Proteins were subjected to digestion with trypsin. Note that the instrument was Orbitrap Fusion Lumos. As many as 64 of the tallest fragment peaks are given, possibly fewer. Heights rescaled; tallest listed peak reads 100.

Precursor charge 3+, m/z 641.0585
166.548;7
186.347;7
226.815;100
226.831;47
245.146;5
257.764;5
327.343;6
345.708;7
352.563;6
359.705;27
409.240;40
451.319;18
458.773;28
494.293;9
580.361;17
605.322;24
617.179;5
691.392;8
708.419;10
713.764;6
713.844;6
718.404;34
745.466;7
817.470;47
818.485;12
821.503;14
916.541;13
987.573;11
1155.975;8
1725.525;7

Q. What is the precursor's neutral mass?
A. 1920.154 Da, from (m/z − 1.00728) × 3.

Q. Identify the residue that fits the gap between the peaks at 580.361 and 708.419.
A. The spacing of 128.058 matches glutamine (Q), whose residue mass is 128.059.

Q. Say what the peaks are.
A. 345.708 is y3-H2O++; 451.319 is y1; 580.361 is y2; 605.322 is b3; 691.392 is y3-NH3; 708.419 is y3; 718.404 is b4; 817.470 is b5; 821.503 is y4; 916.541 is b6; 987.573 is b7

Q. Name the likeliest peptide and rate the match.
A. (tmtpro)-ANDIVVALLQEK(tmtpro) (secure, 99%)

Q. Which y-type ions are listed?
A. y1, y2, y3 and y4.

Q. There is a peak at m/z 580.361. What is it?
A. m/z 580.361 corresponds to y2, i.e. the last 2 residues (EK), charge 1+.

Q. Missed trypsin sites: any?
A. Missed cleavages: none.

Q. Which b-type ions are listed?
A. b3, b4, b5, b6 and b7.